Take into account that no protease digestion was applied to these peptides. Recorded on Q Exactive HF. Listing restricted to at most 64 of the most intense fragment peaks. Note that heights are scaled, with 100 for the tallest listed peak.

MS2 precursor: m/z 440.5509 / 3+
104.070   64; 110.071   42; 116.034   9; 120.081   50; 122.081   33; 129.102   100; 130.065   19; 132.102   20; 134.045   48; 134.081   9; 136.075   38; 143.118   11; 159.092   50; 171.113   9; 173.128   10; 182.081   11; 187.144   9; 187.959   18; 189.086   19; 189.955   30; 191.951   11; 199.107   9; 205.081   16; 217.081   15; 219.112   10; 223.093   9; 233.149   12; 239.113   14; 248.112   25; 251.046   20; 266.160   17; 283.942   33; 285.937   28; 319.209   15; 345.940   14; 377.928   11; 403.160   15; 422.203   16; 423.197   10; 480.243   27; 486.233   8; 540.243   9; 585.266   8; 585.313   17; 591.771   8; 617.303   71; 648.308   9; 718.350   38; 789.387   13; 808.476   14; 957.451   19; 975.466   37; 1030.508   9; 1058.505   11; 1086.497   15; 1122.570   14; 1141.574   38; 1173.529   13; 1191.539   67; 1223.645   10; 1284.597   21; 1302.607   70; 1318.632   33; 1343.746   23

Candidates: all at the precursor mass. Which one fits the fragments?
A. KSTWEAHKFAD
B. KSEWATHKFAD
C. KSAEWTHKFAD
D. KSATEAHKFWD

Which one? B, KSEWATHKFAD.

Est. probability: 99%
Ion assignments:
- y1, 134.05
- y2, 205.08
- y4, 480.24
- y5, 617.30
- y6, 718.35
- y7, 789.39
- y8, 975.47
- y10, 1191.54
- y1-H2O, 116.03
- y8-H2O, 957.45
- y9-H2O, 1086.50
- y10-H2O, 1173.53
- b2-NH3, 199.11
- b5-NH3, 585.27
- int(SEW), 403.16
- immonium H, 110.07
- immonium F, 120.08
- immonium W, 159.09